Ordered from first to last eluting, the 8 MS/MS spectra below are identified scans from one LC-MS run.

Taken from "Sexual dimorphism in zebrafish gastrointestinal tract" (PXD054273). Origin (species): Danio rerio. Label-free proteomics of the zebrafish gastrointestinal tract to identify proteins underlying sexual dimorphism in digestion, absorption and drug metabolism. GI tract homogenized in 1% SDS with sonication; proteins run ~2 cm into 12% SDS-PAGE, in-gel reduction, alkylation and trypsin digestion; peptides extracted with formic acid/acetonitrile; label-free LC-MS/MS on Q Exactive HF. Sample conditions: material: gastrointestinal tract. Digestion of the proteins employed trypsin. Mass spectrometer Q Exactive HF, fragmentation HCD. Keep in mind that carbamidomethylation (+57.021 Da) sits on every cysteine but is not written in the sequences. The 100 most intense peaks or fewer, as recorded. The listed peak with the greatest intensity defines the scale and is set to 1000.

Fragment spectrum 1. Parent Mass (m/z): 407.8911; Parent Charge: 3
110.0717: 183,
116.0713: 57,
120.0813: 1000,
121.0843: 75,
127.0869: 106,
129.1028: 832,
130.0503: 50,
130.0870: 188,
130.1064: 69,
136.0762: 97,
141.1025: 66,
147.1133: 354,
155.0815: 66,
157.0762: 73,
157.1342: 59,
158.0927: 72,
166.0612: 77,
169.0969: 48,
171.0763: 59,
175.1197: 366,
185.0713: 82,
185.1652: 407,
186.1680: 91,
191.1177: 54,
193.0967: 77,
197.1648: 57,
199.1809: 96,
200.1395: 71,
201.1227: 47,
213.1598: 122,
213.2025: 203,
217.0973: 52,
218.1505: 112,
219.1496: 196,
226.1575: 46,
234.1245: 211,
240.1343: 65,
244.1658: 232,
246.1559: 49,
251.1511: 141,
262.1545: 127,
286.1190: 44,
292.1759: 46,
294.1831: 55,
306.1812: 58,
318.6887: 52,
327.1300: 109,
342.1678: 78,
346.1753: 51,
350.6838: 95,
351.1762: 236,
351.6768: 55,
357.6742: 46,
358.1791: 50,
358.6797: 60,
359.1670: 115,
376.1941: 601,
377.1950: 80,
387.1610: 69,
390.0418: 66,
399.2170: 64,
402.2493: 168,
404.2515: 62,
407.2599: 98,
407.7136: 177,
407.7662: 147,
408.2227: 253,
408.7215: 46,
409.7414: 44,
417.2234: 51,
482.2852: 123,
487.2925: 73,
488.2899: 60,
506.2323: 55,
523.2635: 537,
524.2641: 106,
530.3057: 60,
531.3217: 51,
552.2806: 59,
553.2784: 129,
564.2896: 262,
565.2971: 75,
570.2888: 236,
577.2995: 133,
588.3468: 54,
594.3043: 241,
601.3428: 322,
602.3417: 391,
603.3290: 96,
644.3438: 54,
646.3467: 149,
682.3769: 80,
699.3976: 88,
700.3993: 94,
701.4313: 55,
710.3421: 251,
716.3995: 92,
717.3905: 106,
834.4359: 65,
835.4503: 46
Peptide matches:
- KKLEEAFNSR (99%)
Precursor mass error: +0.1 ppm
Protein: Thimet oligopeptidase isoform X1 (thop1, A0AC58GQ34)
Matched peaks:
120.0813  imm(F)
121.0843  imm(F) M+1
129.1028  b2(2+)
158.0927  y1-NH3
175.1197  y1
262.1545  y2
358.1791  y3-H2O
359.1670  y3-NH3
376.1941  y3
377.1950  y3 M+1
506.2323  y4-NH3
523.2635  y4
524.2641  y4 M+1
594.3043  y5
682.3769  b6-NH3
699.3976  b6

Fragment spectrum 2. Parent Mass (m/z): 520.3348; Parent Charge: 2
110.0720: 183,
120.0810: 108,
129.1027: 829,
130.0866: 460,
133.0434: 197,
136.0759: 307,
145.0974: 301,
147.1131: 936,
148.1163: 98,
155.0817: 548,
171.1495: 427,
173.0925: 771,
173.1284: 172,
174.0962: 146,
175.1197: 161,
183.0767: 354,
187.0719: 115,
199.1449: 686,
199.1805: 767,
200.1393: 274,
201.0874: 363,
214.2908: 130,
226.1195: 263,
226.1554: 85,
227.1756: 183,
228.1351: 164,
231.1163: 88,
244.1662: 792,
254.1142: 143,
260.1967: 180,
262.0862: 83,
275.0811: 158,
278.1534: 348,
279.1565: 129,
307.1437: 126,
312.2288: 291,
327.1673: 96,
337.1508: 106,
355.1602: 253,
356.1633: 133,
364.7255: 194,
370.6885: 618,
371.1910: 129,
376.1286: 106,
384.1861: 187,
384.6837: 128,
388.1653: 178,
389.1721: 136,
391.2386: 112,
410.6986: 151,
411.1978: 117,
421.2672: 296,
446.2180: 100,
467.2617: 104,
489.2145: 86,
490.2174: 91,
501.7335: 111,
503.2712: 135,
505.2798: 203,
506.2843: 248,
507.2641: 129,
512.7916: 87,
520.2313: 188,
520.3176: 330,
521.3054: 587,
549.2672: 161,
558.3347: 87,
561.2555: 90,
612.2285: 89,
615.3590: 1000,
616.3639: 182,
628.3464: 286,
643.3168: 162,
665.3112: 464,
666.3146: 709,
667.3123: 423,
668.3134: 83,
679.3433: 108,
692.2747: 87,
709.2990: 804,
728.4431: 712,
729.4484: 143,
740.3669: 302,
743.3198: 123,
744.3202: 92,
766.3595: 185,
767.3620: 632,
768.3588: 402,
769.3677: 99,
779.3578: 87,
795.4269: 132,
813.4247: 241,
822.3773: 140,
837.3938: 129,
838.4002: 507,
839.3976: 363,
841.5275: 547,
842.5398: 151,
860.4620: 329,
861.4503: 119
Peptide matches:
- VVILGASKPR (99%)
Precursor mass error: +0.1 ppm
Protein: Neutral alpha-glucosidase AB (ganabb, F1Q6Z9)
Matched peaks:
171.1495  a2
175.1197  y1
199.1449  b2
312.2288  b3
364.7255  y7(2+)
421.2672  y8(2+)
558.3347  y5
615.3590  y6
616.3639  y6 M+1
728.4431  y7
729.4484  y7 M+1
841.5275  y8

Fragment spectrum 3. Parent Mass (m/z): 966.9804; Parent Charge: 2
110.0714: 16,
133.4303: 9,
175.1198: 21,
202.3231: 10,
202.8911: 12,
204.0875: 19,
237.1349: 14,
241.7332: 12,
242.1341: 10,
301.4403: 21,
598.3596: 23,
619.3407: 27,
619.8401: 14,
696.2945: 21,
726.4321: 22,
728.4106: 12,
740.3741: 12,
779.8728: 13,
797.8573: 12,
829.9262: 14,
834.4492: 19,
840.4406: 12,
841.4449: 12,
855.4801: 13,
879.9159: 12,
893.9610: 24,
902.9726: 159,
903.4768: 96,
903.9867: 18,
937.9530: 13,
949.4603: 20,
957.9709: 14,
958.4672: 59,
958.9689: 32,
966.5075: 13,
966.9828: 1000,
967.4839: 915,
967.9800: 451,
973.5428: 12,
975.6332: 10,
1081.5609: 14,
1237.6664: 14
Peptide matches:
- HVSEQDRPEEGLGPNIR (90%)
Precursor mass error: +0.7 ppm
Protein: Dolichyl-diphosphooligosaccharide--protein glycosyltransferase subunit STT3B (stt3b, E7EZE2)
Matched peaks:
110.0714  imm(H)
175.1198  y1
237.1349  b2
619.3407  y11(2+)
619.8401  y11(2+) M+1
696.2945  b6
726.4321  y7
855.4801  y8
879.9159  b16(2+)
949.4603  b8
957.9709  prec-H2O(2+)
958.4672  prec-NH3(2+)
958.9689  prec-NH3(2+) M+1
966.9828  prec(2+)
967.4839  prec(2+) M+1
967.9800  prec(2+) M+2
1081.5609  y10
1237.6664  y11

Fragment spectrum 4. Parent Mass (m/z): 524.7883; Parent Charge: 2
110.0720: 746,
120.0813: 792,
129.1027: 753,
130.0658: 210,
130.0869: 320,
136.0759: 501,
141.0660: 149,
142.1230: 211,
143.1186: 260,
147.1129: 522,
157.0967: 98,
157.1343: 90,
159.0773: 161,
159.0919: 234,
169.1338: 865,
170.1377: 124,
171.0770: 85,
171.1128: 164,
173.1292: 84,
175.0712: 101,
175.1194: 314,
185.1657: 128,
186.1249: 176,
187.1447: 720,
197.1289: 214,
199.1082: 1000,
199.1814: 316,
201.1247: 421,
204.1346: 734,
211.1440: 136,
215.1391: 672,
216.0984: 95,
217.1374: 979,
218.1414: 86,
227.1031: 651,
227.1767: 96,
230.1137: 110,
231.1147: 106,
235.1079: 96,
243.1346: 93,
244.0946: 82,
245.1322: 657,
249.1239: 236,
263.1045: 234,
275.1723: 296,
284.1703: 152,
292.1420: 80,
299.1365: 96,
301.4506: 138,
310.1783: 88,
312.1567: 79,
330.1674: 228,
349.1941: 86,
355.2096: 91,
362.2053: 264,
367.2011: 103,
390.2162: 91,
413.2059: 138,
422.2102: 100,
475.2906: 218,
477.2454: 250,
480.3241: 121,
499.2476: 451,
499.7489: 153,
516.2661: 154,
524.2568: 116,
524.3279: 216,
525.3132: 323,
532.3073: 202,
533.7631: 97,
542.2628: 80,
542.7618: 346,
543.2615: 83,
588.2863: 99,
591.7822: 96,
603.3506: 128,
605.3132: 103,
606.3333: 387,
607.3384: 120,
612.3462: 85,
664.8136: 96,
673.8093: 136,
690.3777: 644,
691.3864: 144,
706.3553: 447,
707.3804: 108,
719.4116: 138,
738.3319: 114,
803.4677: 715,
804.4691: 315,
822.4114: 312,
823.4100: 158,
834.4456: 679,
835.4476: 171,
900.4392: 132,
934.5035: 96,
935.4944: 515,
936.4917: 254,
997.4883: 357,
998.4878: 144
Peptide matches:
- ITDLMTVAGK (99%)
Precursor mass error: -1.3 ppm
Protein: Uncharacterized protein isoform X1 (zgc:101699, A0AC58JIQ7)
Matched peaks:
129.1027  y1-H2O
130.0869  y1-NH3
147.1129  y1
186.1249  y2-H2O
187.1447  a2
197.1289  b2-H2O
204.1346  y2
215.1391  b2
275.1723  y3
312.1567  b3-H2O
330.1674  b3
475.2906  y5
516.2661  prec-NH3(2+)
606.3333  y6
607.3384  y6 M+1
719.4116  y7
834.4456  y8
835.4476  y8 M+1
935.4944  y9
936.4917  y9 M+1
Apparently also in the isolation window: LMLSAAVSAGK, charge 2, m/z 524.30; its peaks: b2 245.1322, y4 362.2053, y6 532.3073, y7 603.3506, y8 690.3777, y9 803.4677, y10 934.5035

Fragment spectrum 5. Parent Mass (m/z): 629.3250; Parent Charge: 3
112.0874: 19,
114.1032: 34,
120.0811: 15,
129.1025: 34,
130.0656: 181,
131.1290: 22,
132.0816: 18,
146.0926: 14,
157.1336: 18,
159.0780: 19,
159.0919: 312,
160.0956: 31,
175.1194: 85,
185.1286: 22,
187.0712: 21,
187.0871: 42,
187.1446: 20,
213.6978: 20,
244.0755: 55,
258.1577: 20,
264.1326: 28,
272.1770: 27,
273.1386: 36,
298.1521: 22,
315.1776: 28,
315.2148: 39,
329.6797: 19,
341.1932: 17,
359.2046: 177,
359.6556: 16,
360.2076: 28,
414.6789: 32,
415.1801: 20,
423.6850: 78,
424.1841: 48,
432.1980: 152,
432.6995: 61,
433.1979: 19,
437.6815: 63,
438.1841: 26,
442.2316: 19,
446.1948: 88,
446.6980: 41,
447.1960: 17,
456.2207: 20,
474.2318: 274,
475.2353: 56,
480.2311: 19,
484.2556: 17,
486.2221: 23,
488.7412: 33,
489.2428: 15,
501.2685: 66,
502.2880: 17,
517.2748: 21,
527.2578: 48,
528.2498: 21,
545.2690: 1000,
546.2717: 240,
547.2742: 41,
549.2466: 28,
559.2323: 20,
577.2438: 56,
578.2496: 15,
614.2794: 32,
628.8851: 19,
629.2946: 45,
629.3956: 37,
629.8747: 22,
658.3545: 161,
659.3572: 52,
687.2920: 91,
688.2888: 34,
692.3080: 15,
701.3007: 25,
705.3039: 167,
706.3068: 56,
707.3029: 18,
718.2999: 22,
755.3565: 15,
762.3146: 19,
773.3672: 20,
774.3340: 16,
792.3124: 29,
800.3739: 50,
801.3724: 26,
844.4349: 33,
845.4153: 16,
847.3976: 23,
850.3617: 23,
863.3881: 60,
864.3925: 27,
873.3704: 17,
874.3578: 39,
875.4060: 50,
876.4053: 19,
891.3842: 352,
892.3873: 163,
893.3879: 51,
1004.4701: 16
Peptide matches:
- KLMHQTALLGTAMEDAR (90%)
Precursor mass error: -1.0 ppm
Protein: thioredoxin-disulfide reductase (NADPH) (txnrd3, A0A8M1PCD1)
Matched peaks:
112.0874  imm(R-NH3)
175.1194  y1
692.3080  y6
850.3617  y8

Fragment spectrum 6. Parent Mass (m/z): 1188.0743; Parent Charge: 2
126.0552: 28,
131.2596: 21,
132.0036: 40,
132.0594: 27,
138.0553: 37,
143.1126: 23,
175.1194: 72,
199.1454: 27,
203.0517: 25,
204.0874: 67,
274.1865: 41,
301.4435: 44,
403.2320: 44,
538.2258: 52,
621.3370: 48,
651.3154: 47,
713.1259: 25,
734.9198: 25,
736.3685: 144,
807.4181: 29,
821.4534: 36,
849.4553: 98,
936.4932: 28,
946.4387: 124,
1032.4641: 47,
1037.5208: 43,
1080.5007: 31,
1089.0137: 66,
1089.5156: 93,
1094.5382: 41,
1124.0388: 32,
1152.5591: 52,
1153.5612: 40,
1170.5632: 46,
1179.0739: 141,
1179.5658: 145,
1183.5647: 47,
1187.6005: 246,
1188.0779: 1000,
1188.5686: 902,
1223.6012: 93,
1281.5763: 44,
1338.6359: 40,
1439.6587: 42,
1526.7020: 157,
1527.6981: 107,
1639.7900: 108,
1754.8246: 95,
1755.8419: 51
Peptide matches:
- VVLGDHDISTDEGTEQYIEVR (99%)
Precursor mass error: +2.2 ppm
Protein: pancreatic elastase (cela1.5, Q6DHC9)
Matched peaks:
175.1194  y1
199.1454  b2
274.1865  y2
403.2320  y3
621.3370  b6
736.3685  b7
821.4534  a8
849.4553  b8
936.4932  b9
946.4387  y16(2+)
1032.4641  y18(2+)
1037.5208  b10
1080.5007  y19-NH3(2+)
1089.0137  y19(2+)
1089.5156  y19(2+) M+1
1094.5382  y9
1152.5591  b11
1153.5612  b11 M+1
1179.0739  prec-H2O(2+)
1179.5658  prec-H2O(2+) M+1
1188.0779  prec(2+)
1223.6012  y10
1281.5763  b12
1338.6359  b13
1439.6587  b14
1526.7020  y13
1527.6981  y13 M+1
1639.7900  y14
1754.8246  y15
1755.8419  y15 M+1

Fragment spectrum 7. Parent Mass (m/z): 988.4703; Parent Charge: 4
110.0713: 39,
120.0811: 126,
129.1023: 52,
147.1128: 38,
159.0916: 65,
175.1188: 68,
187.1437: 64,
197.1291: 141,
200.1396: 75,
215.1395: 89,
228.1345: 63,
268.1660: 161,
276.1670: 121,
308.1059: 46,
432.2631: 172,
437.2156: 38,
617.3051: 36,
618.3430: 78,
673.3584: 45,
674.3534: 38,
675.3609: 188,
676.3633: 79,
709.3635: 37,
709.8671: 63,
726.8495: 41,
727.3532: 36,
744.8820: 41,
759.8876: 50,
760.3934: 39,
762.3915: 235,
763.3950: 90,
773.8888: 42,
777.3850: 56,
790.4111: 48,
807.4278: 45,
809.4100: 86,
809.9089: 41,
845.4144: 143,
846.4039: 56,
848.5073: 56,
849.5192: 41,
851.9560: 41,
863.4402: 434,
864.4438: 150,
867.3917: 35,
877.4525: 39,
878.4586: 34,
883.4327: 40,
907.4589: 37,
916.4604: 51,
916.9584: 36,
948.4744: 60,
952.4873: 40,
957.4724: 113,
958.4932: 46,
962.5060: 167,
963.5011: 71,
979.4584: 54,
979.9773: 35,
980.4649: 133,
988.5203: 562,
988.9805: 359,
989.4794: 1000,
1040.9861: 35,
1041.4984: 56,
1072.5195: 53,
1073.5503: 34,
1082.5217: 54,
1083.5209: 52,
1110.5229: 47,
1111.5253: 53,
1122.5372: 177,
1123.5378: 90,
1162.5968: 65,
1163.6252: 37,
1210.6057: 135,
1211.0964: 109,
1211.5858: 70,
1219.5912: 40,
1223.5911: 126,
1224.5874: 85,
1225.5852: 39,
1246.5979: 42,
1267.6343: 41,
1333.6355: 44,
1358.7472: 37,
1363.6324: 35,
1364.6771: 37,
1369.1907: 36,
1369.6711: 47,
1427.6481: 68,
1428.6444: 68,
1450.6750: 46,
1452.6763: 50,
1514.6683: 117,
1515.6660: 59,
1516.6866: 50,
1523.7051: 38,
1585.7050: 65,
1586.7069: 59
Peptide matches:
- LTAPASLNAHVSPVCLAEASDNFASGM[Oxidation]TCVTSGWGVTR (99%)
Precursor mass error: +3.1 ppm
Protein: chymotrypsin (ctrb.3, Q561U4)
Matched peaks:
110.0713  imm(H)
120.0811  imm(F)
159.0916  imm(W)
175.1188  y1
187.1437  a2
197.1291  b2-H2O
200.1396  internal LN-CO
215.1395  b2
228.1345  internal LN
268.1660  b3-H2O
276.1670  y2
432.2631  y4
618.3430  y5
675.3609  y6
676.3633  y6 M+1
759.8876  b15(2+)
760.3934  b15(2+) M+1
762.3915  y7
763.3950  y7 M+1
807.4278  b16-H2O(2+)
845.4144  y8-H2O
846.4039  y8-NH3
851.9560  b17(2+)
863.4402  y8
864.4438  y8 M+1
907.4589  b18-H2O(2+)
916.4604  b18(2+)
916.9584  b18(2+) M+1
958.4932  b10-H2O
962.5060  y9
963.5011  y9 M+1
1122.5372  y10
1123.5378  y10 M+1
1210.6057  b24-NH3(2+)
1223.5911  y11
1224.5874  y11 M+1
1225.5852  y11 M+2
1358.7472  b14
1427.6481  y13
1428.6444  y13 M+1
1450.6750  y14-CH4SO
1514.6683  y14
1515.6660  y14 M+1
1585.7050  y15
1586.7069  y15 M+1

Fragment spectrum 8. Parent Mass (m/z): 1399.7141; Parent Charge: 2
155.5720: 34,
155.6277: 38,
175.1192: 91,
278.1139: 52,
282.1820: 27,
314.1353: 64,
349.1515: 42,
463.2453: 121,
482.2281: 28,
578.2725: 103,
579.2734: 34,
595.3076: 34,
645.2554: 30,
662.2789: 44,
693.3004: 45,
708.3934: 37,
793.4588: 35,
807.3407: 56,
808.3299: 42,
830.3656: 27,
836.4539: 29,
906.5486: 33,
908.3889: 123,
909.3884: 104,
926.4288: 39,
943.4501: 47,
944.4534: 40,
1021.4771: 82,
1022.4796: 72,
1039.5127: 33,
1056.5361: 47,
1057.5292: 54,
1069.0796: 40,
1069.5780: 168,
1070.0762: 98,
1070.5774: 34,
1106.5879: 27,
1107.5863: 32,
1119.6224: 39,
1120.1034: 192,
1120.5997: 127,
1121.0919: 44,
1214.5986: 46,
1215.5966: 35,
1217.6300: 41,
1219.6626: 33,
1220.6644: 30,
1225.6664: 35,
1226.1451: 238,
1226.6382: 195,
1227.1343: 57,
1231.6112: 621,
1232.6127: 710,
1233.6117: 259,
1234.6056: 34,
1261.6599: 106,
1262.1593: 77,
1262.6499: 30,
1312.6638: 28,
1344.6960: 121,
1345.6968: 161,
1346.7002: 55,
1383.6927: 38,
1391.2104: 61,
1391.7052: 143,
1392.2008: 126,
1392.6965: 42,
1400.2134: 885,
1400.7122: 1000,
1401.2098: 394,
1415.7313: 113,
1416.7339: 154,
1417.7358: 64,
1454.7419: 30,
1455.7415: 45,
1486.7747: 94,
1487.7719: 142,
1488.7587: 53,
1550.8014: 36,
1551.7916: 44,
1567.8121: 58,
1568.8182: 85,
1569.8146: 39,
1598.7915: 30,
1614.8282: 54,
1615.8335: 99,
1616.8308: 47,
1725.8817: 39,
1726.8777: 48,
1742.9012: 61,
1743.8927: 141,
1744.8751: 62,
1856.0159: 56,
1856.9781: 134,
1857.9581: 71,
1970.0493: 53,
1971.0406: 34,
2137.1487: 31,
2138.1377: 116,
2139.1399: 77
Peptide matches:
- YNAPDTPALLQQAALPLLTNDDCKR (99%)
Precursor mass error: +2.4 ppm
Protein: chymotrypsin (ctrb.1, Q7SX97)
Matched peaks:
175.1192  y1
278.1139  b2
282.1820  internal PAL
314.1353  internal PDT
349.1515  b3
463.2453  y3
482.2281  internal PDTPA
578.2725  y4
579.2734  y4 M+1
595.3076  internal PDTPAL
645.2554  b6-NH3
662.2789  b6
693.3004  y5
807.3407  y6
830.3656  b8
908.3889  y7
909.3884  y7 M+1
926.4288  b9-NH3
943.4501  b9
944.4534  b9 M+1
1021.4771  y8
1022.4796  y8 M+1
1039.5127  b10-NH3
1056.5361  b10
1069.0796  y19(2+)
1231.6112  y10
1232.6127  y10 M+1
1233.6117  y10 M+2
1234.6056  y10 M+3
1312.6638  b12
1344.6960  y11
1345.6968  y11 M+1
1346.7002  y11 M+2
1383.6927  b13
1391.2104  prec-NH3(2+)
1391.7052  prec-NH3(2+) M+1
1392.2008  prec-NH3(2+) M+2
1392.6965  prec-NH3(2+) M+3
1415.7313  y12
1416.7339  y12 M+1
1417.7358  y12 M+2
1454.7419  b14
1455.7415  b14 M+1
1486.7747  y13
1487.7719  y13 M+1
1550.8014  b15-NH3
1551.7916  b15-NH3 M+1
1567.8121  b15
1568.8182  b15 M+1
1569.8146  b15 M+2
1614.8282  y14
1615.8335  y14 M+1
1616.8308  y14 M+2
1742.9012  y15
2137.1487  y19